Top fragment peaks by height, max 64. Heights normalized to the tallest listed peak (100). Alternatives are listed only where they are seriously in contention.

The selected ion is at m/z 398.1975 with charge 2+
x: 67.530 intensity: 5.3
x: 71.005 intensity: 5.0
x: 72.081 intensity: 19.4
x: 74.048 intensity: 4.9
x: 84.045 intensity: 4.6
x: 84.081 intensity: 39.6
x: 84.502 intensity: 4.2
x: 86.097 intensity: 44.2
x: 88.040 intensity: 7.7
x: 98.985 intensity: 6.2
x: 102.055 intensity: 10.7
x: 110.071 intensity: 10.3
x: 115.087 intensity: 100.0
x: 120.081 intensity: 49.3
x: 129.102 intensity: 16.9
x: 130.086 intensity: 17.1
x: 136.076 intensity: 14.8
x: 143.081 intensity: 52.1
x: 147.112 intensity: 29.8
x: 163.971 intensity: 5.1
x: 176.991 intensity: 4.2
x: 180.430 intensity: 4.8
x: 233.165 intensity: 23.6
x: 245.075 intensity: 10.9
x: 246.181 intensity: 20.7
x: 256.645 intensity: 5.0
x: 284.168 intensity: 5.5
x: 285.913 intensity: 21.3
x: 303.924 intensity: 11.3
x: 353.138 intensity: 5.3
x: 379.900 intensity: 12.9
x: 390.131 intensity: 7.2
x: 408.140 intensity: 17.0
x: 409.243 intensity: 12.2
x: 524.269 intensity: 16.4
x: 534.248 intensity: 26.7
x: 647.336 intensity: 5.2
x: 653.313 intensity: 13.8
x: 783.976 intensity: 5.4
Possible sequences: {"AAEDYVK": "99%"}
Modifications: none
Share of listed intensity explained: 61%
Backbone bonds with an ion: 5 of 6
Protein match: Glycine betaine ABC transporter glycine betaine-binding lipoprotein (BATR1942_20145, A0ABM5M467)
Species: Bacillus atrophaeus
Observed mass: 794.380 Da
Stretches of unproven order: none
Labelled peaks: [(147.112, "y1 +K"), (246.181, "y2 +V"), (409.243, "y3 +Y"), (524.269, "y4 +D"), (653.313, "y5 +E"), (143.081, "b2 +AA"), (129.102, "y1-H2O"), (130.086, "y1-NH3"), (115.087, "a2"), (245.075, "int. ED"), (390.131, "int. EDY-H2O"), (408.140, "int. EDY"), (72.081, "immonium V"), (84.045, "immonium E-H2O"), (84.081, "immonium K-NH3"), (88.040, "immonium D"), (102.055, "immonium E"), (136.076, "immonium Y")]

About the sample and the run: The material is from Bacillus atrophaeus ATCC 9372. Spore proteins briefly migrated on SDS-PAGE, excised as a single band, trypsin digested, and analysed by LC-MS/MS on a Q Exactive HF. The sample: strain: ATCC 9372; material: spores; extract: SDS-PAGE single band, trypsin digest. The enzyme used for digestion was trypsin. Analysis was carried out on Q Exactive HF.